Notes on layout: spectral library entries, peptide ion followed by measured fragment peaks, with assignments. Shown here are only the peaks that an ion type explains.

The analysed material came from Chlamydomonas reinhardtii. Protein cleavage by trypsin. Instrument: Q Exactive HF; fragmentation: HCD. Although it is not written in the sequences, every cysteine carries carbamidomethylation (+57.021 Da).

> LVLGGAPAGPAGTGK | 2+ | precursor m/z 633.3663
169.097 ... 5 [AP internal], 171.113 ... 7 [LG internal], 185.165 ... 100 [a2], 186.087 ... 5 [GGA internal], 204.134 ... 4 [y2], 213.160 ... 74 [b2]
226.119 ... 4 [GAP internal], 228.134 ... 28 [LGG internal], 285.155 ... 4 [y7-H2O++], 299.172 ... 20 [LGGA internal], 362.204 ... 8 [y4], 378.206 ... 25 [y9++]
394.207 ... 5 [PAGPA internal], 451.229 ... 3 [PAGPAG internal], 530.293 ... 18 [y6], 569.307 ... 4 [y7-H2O], 587.315 ... 29 [y7], 658.352 ... 9 [y8]
737.395 ... 9 [y9-H2O], 755.404 ... 89 [y9], 826.442 ... 7 [y10], 883.465 ... 11 [y11], 940.485 ... 32 [y12], 1053.570 ... 23 [y13]
Est. probability: 0.99

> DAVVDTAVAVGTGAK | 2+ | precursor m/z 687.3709
129.102 ... 22 [y1-H2O], 147.113 ... 10 [y1], 159.076 ... 26 [a2], 187.071 ... 100 [b2], 258.145 ... 20 [a3], 275.171 ... 10 [y3]
286.140 ... 91 [b3], 376.222 ... 9 [y4], 385.209 ... 9 [b4], 387.187 ... 10 [VDTA internal], 433.240 ... 41 [y5], 532.308 ... 23 [y6]
603.346 ... 35 [y7], 702.414 ... 31 [y8], 773.453 ... 18 [y9], 874.499 ... 22 [y10], 971.509 ... 7 [y11-H2O], 989.526 ... 48 [y11]
1088.594 ... 37 [y12]
Est. probability: 0.99

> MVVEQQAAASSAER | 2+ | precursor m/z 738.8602
101.071 ... 8 [Imm-Q], 104.053 ... 8 [Imm-M], 175.119 ... 26 [y1], 199.144 ... 5 [VV internal], 201.124 ... 10 [VE-CO internal], 203.121 ... 84 [a2]
229.118 ... 20 [VE internal], 231.116 ... 100 [b2], 240.098 ... 12 [EQ-H2O internal], 257.124 ... 8 [QQ internal], 258.107 ... 7 [EQ internal], 330.185 ... 21 [b3]
357.177 ... 12 [VEQ internal], 375.200 ... 5 [y3], 459.224 ... 9 [b4], 462.230 ... 9 [y4], 500.744 ... 8 [y10-H2O++], 549.262 ... 26 [y5]
620.300 ... 32 [y6], 691.336 ... 44 [y7], 762.373 ... 59 [y8], 873.408 ... 8 [y9-NH3], 890.433 ... 43 [y9], 1001.467 ... 12 [y10-NH3]
1018.491 ... 34 [y10], 1147.533 ... 38 [y11], 1246.607 ... 22 [y12]
Est. probability: 0.99

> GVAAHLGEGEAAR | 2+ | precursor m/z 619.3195
110.069 ... 51 [Imm-H], 129.100 ... 43 [a2], 157.095 ... 27 [b2], 175.116 ... 40 [y1], 200.139 ... 19 [a3], 209.103 ... 21 [AH internal]
223.155 ... 12 [HL-CO internal], 228.134 ... 82 [b3], 251.151 ... 19 [HL internal], 280.140 ... 17 [AAH internal], 317.193 ... 13 [y3], 436.232 ... 28 [b5]
470.236 ... 48 [y9++], 503.257 ... 23 [y5], 505.753 ... 12 [y10++], 521.322 ... 12 [a6], 541.273 ... 15 [y11++], 549.314 ... 17 [b6]
689.321 ... 100 [y7], 802.404 ... 78 [y8], 939.463 ... 37 [y9], 1010.503 ... 13 [y10]
Est. probability: 0.99

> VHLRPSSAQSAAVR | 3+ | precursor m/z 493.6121
101.071 ... 28 [Imm-Q], 110.072 ... 64 [Imm-H], 175.119 ... 55 [y1], 209.140 ... 21 [a2], 237.134 ... 49 [b2], 345.220 ... 23 [y3]
416.264 ... 18 [y4], 460.588 ... 66 [y13+++], 503.294 ... 47 [y5], 565.306 ... 20 [y11++], 613.340 ... 17 [y6-H2O], 621.849 ... 100 [y12++]
631.352 ... 17 [y6], 690.385 ... 24 [y13++], 973.503 ... 18 [y10]
Est. probability: 0.99

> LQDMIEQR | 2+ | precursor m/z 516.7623
101.071 ... 51 [Imm-Q], 175.119 ... 32 [y1], 225.123 ... 20 [b2-NH3], 242.150 ... 23 [b2], 303.178 ... 35 [y2], 357.177 ... 19 [b3]
432.222 ... 17 [y3], 545.302 ... 23 [y4], 676.345 ... 37 [y5], 791.371 ... 100 [y6], 902.400 ... 24 [y7-NH3]
Est. probability: 0.99